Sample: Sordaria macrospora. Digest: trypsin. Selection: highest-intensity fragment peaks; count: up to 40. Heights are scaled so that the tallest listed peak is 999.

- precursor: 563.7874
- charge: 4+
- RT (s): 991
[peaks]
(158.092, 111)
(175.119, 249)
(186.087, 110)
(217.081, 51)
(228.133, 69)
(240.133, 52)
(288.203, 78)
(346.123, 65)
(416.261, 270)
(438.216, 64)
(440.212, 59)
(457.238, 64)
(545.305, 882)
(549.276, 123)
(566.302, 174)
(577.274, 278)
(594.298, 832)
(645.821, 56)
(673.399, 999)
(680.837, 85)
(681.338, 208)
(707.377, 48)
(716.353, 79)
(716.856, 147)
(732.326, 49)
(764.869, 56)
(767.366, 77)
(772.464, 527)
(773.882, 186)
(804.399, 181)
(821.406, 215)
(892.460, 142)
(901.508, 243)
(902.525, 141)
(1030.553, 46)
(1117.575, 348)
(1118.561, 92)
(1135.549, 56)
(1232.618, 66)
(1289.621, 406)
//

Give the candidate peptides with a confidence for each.
1) KEQAHLNAAGDSEEVKEQLR, almost certain

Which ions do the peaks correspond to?
  158.092 y(1)-NH3
  175.119 y(1)
  186.087 NA internal
  217.081 SE internal
  228.133 LN internal
  240.133 b(2)-H2O
  288.203 y(2)
  346.123 SEE internal
  416.261 y(3)
  438.216 b(8)-NH3++
  440.212 b(4)-NH3
  457.238 b(4)
  545.305 y(4)
  566.302 a(5)
  577.274 b(5)-NH3
  594.298 b(5)
  673.399 y(5)
  680.837 y(12)++
  707.377 b(6)
  716.353 y(13)++
  732.326 b(14)-NH3++
  764.869 y(14)-NH3++
  772.464 y(6)
  804.399 b(7)-NH3
  821.406 y(15)-NH3++
  892.460 b(8)
  901.508 y(7)
  1030.553 y(8)
  1117.575 y(9)
  1135.549 b(11)
  1232.618 y(10)
  1289.621 y(11)

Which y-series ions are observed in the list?
y1, y2, y3, y4, y5, y6, y7, y8, y9, y10, y11, y12 and y13.

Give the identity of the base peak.
The ion y(5) accounts for m/z 673.399: the last 5 residues (KEQLR), charge 1+.

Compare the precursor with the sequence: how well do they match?
Referenced to the computed m/z of 563.7871, the error is +0.5 ppm.

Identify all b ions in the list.
b4, b5, b6, b8 and b11.